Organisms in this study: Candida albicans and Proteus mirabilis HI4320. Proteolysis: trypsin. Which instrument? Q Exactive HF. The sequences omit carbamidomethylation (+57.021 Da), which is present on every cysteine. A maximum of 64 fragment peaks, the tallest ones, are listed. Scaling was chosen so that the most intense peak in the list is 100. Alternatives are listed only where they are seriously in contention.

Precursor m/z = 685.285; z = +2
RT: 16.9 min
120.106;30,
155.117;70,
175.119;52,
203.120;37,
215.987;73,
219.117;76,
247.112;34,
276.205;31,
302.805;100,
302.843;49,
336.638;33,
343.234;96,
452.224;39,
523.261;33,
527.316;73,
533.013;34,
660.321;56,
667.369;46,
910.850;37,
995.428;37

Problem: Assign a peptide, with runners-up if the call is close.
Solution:
1) M[+15.9949]VESSCHAYNR | 99%

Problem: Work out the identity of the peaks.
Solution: 175.119: y(1), 219.117: a(2), 247.112: b(2), 452.224: y(3), 523.261: y(4), 660.321: y(5)

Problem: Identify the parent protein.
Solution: Formate acetyltransferase (pflB, B4EV98, Proteus mirabilis), residues 118 to 128.

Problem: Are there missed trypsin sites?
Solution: The peptide contains none.